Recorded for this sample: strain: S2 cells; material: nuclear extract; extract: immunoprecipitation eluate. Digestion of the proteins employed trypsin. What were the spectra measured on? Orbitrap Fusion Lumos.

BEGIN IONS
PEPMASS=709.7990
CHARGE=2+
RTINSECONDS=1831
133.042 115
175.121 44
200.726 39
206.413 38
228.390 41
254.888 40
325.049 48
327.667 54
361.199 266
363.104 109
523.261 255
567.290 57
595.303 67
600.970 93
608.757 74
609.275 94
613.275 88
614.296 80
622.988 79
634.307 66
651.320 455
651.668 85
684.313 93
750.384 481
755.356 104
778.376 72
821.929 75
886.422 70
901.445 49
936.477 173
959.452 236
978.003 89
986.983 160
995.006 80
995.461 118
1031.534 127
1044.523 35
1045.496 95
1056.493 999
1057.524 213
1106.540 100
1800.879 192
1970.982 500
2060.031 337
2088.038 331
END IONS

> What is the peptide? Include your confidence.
{"SDC[Carbamidomethyl]PGFAAHDWR": 0.99}

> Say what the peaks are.
m/z 1056.493: y9
m/z 361.199: y2
m/z 959.452: y8
m/z 133.042: immonium C(cam)
m/z 363.104: b3
m/z 755.356: y6
m/z 684.313: y5
m/z 613.275: y4
m/z 175.121: y1

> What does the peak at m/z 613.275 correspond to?
The peak at m/z 613.275 is the ion y4, which here means the last 4 residues (HDWR), charge 1+.

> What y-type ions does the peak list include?
y1, y2, y4, y5, y6, y8 and y9.

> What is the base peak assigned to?
m/z: 1056.493 | Ion: y9 | Description: the last 9 residues (PGFAAHDWR), charge 1+